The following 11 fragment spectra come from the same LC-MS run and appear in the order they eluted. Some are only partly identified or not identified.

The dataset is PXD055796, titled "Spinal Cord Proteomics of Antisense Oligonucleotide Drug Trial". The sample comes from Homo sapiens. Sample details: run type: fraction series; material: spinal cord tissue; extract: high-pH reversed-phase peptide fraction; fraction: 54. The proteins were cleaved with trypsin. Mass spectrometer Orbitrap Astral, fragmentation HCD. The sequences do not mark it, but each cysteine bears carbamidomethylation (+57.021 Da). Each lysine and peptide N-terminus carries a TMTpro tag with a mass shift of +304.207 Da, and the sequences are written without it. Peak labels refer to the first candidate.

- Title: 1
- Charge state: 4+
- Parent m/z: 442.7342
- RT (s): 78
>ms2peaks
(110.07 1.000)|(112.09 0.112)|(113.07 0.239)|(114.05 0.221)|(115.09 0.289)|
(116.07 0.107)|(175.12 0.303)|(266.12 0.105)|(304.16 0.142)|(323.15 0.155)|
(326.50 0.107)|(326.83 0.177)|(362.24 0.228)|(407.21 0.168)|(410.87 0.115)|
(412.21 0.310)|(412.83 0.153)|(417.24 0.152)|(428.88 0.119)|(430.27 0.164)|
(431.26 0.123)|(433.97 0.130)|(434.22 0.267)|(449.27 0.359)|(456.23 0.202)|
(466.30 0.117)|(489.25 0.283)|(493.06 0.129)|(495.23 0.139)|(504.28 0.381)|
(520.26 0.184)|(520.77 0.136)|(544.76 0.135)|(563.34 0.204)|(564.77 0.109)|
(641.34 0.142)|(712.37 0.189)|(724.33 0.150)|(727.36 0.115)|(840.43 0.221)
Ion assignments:
ion	m/z
y1	175.12
y2	304.16
y3	417.24
y4	504.28
y5	641.34
y6	712.37
y7	840.43
y8 2+	489.25
y8 3+	326.50
b1	362.24
b2	449.27
y7-NH3 2+	412.21
y9-H2O 2+	544.76
b2-H2O	431.26
b6-NH3 2+	456.23
b7-NH3 2+	520.26
int(HQ)	266.12
imm. H	110.07
imm. R-NH3	112.09
Peptide: GSRGQ[Deamidated]HQAHSLER (0.85); else something unlisted (0.15)
Theoretical neutral mass: 1766.9097 Da; Measured neutral mass: 1766.908 Da; Residues whose order the peaks leave open: R3-Q5

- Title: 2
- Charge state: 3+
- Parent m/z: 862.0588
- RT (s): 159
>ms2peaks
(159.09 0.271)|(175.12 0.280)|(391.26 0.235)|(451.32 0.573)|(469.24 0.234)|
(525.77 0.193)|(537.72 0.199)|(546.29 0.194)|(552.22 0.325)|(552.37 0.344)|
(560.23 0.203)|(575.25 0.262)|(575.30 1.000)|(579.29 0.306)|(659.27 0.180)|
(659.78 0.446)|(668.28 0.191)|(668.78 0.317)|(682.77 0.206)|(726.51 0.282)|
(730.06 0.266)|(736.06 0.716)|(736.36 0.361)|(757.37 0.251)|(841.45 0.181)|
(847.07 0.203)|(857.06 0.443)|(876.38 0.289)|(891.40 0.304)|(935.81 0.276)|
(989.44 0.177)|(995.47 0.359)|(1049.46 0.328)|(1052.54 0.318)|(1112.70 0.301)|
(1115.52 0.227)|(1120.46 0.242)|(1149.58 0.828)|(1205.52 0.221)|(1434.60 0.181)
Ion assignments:
ion	m/z
y1	451.32
y2	552.37
y4	841.45
y6	1052.54
y7	1149.58
y7 2+	575.30
b2	579.29
b4	876.38
b6	1120.46
b9	1434.60
y5-H2O 2+	469.24
b6-NH3 2+	552.22
a1	391.26
imm. W	159.09
Peptide: NCHCEN[Deamidated]GWAPPNCETK as its M+1 isotope (0.90)
Theoretical neutral mass: 2582.1598 Da; Measured neutral mass: 2583.155 Da (M+1 peak); Residues whose order the peaks leave open: N1-C2, H3-C4, E5-N6, G7-A9, P11-N12, C13-E14

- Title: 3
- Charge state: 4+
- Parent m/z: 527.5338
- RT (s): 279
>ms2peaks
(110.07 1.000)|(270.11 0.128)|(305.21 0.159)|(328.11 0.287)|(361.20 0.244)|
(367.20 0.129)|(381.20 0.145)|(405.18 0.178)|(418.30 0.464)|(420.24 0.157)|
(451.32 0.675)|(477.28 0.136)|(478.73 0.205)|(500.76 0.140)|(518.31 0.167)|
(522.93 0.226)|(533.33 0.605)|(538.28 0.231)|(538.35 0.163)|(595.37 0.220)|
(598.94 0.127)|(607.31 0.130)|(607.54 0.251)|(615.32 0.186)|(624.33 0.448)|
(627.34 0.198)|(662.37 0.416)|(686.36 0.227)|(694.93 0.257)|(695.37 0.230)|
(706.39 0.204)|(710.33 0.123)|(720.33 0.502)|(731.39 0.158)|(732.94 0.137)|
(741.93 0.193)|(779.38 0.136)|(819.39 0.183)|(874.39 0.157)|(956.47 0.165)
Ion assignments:
ion	m/z
y1	451.32
y7 2+	538.28
b1	418.30
b2	533.33
b3	662.37
b4	731.39
b12 2+	779.38
y6-H2O 2+	500.76
imm. H	110.07
tag ion	305.21
Peptide: IDES[Dehydrated]SLTGESDHVK (0.15); else IDESSLT[Dehydrated]GESDHVK (0.10); else IDESS[Dehydrated]LTGESDHVK (0.10); else something unlisted (0.65)
The peaks do not settle the modification site.
Measured neutral mass: 2106.106 Da

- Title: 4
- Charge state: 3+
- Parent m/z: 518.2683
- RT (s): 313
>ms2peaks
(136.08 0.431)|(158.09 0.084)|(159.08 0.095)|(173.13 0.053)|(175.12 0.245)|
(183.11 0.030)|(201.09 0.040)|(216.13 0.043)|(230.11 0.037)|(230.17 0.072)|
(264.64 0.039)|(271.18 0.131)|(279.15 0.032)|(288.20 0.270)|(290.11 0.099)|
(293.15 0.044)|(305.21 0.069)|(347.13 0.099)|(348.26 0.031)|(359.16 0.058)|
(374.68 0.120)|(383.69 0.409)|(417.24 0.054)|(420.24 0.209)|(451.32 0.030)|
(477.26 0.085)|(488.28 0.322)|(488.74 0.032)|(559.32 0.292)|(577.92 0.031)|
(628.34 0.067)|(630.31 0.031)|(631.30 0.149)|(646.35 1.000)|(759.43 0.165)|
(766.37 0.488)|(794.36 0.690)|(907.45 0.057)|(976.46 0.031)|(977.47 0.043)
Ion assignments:
ion	m/z
y1	175.12
y2	288.20
y3	417.24
y4	488.28
y5	559.32
y6	646.35
y7	759.43
b1	420.24
b2	477.26
b4	631.30
b5	794.36
b6	907.45
y1-NH3	158.09
y2-NH3	271.18
y6-H2O	628.34
b7-H2O	976.46
a5	766.37
int(SA)	159.08
int(AE)	201.09
int(SAA)	230.11
int(SAAE)	359.16
imm. Y	136.08
tag ion	305.21
Peptide: DGN[Ammonia-loss]GYISAAELR (0.75); else something unlisted (0.25)
Measured neutral mass: 1551.783 Da

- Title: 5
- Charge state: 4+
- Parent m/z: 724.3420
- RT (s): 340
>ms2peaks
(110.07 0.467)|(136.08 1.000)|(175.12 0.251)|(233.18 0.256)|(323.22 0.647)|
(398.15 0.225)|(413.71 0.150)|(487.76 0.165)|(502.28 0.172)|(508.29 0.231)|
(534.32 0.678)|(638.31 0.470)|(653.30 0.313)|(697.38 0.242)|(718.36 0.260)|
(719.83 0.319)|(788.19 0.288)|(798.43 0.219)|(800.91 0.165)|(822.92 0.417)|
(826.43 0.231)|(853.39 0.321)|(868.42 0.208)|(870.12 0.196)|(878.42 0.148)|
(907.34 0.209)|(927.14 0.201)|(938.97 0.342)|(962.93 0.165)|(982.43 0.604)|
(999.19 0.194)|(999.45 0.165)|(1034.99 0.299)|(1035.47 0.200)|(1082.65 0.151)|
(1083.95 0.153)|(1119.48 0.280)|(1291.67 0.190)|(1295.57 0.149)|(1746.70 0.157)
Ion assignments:
ion	m/z
y1	175.12
prec-H2O 4+	719.83
Peptide: LSVMEEDQACAM[Oxidation]ESRRFEETR (0.20); else MRFYFTNWHGTNDN[Deamidated]EQSVWR as its M+1 isotope (0.05); else MRFYFTNWHGTN[Deamidated]DNEQSVWR as its M+1 isotope (0.05); else MRFYFTNWHGTNDNEQSVWR as its M+2 isotope (0.05); else something unlisted (0.65)
Measured neutral mass: 2893.339 Da

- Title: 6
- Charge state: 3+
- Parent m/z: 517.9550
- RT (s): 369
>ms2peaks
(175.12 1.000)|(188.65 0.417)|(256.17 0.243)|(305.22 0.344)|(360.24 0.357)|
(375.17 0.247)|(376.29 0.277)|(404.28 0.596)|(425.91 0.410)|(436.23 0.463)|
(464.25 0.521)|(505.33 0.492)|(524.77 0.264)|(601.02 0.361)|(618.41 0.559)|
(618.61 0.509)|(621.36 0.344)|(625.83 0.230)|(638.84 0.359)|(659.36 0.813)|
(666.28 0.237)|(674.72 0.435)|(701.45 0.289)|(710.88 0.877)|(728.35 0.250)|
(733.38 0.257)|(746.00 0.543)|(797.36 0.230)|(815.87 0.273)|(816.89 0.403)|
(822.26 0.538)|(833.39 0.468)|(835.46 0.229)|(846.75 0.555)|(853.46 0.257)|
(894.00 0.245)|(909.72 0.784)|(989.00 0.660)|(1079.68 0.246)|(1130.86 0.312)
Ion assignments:
ion	m/z
y7	833.39
b1	404.28
b2	505.33
b3	618.41
b10 2+	710.88
y6-H2O	728.35
b4-H2O	701.45
Peptide: VTLTSEEEARL (0.99)
Theoretical neutral mass: 1550.8476 Da; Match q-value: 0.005; Measured neutral mass: 1550.843 Da; Residues whose order the peaks leave open: S5-R10

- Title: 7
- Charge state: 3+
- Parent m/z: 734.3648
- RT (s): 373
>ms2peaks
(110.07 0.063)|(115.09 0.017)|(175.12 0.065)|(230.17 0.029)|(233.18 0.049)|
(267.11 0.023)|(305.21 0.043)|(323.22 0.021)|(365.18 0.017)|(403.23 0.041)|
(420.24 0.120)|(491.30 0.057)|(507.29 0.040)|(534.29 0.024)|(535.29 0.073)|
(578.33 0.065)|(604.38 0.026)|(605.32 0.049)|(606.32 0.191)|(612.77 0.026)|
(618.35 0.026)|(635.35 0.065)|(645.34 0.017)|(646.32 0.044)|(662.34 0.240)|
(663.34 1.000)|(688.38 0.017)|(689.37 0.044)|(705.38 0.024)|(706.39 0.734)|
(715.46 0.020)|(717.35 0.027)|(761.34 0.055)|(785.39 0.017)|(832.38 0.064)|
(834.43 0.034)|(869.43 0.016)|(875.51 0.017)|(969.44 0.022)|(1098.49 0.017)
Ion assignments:
ion	m/z
y1	175.12
y3	403.23
y6	761.34
y7	832.38
y8	969.44
y9	1098.49
b1	491.30
b2	604.38
b4	875.51
imm. H	110.07
tag ion	305.21
Peptide: WLRN[Deamidated]IDEHANEDVER (0.85); else something unlisted (0.15)
Theoretical neutral mass: 2200.0833 Da; Measured neutral mass: 2200.073 Da; Residues whose order the peaks leave open: R3-N4, I5-D6, N10-D12, V13-E14

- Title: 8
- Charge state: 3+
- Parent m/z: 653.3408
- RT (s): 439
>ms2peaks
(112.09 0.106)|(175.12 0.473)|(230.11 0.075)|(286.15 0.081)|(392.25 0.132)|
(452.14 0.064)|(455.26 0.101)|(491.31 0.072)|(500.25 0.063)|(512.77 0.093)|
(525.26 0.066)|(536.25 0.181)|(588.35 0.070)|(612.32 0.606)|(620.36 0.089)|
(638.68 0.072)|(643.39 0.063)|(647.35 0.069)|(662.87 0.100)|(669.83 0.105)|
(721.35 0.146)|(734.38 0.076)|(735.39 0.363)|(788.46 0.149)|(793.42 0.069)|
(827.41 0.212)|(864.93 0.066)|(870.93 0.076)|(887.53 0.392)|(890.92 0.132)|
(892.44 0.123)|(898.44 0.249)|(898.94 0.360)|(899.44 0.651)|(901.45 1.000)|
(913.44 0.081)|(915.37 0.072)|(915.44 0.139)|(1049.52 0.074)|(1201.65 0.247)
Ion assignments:
ion	m/z
y1	175.12
y5	588.35
y7	788.46
y8	887.53
y9 2+	512.77
y11 2+	612.32
y12 2+	669.83
b1	392.25
b2	491.31
b3	620.36
b4	735.39
y2-NH3	286.15
prec-H2O 3+	647.35
int(DAQD[Cation:Na])	452.14
imm. R-NH3	112.09
Peptide: SVEDAQDVSLALTQR with a sodium ion in place of a proton (+21.982 Da); the site is not settled (0.90)
Measured neutral mass: 1957.001 Da

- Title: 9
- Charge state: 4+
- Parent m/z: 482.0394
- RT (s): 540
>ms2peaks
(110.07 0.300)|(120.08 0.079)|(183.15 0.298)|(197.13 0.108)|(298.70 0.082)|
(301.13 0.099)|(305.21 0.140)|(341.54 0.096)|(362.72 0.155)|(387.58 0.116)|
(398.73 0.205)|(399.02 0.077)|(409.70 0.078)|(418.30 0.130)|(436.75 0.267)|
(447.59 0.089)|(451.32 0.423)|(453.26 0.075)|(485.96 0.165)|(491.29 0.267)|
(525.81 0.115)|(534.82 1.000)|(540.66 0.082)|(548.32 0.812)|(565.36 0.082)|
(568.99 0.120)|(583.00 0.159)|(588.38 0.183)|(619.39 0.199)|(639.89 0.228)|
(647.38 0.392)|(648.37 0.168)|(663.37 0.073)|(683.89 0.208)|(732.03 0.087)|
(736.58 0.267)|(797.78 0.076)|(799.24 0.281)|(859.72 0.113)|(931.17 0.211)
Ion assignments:
ion	m/z
y1	451.32
y2	588.38
y4 2+	436.75
y6 2+	534.82
y8 2+	639.89
b1	491.29
b2	548.32
b3	647.38
a3	619.39
int(VP)	197.13
imm. H	110.07
imm. F	120.08
tag ion	305.21
Peptide: WGVPIPVFHHK (0.99)
Theoretical neutral mass: 1924.1333 Da; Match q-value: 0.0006; Measured neutral mass: 1924.128 Da; Residues whose order the peaks leave open: P4-I5, P6-V7, F8-H9

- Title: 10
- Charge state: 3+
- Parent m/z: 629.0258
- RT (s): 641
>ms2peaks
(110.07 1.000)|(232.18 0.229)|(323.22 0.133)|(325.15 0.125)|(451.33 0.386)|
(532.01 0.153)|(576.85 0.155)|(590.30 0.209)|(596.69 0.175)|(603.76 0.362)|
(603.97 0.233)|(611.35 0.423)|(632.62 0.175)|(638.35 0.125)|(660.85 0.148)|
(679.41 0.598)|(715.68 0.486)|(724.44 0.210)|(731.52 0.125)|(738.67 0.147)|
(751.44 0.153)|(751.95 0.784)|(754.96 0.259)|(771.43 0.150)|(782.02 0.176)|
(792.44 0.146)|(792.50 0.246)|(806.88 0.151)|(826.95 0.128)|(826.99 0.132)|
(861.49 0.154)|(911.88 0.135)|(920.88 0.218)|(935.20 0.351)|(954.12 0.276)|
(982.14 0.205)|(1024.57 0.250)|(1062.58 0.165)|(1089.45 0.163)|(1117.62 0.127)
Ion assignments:
ion	m/z
y1	451.33
y2	611.35
y3	724.44
y4	861.49
y8 2+	660.85
b3	679.41
b4	792.50
b6	1024.57
imm. H	110.07
Peptide: FINLMTHICK (0.99)
Theoretical neutral mass: 1884.0611 Da; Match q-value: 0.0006; Measured neutral mass: 1884.056 Da; Residues whose order the peaks leave open: F1-I2, M5-T6

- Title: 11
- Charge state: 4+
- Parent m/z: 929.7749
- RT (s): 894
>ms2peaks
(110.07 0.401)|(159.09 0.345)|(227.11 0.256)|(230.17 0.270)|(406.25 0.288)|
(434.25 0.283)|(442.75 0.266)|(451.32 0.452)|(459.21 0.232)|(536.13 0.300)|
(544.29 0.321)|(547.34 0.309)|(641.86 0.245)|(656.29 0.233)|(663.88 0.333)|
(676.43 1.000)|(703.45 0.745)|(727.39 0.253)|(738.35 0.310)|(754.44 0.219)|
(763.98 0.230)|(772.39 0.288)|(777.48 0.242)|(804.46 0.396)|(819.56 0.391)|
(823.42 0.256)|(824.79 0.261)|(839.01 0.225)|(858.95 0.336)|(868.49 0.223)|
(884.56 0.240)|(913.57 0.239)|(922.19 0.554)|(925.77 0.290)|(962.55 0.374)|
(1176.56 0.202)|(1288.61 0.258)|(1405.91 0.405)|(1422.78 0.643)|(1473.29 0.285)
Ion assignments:
ion	m/z
y1	451.32
y3	676.43
y7	1405.91
y7 2+	703.45
y11 2+	913.57
b1	434.25
b2	547.34
b4	804.46
imm. W	159.09
Peptide: EIWAWGTGCQLGLITTAFPVTKPQK as its M+1 isotope (0.90)
Theoretical neutral mass: 3714.0789 Da; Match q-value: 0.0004; Measured neutral mass: 3715.070 Da (M+1 peak); Residues whose order the peaks leave open: W3-A4, W5-I14, T15-F18, P19-K22, P23-Q24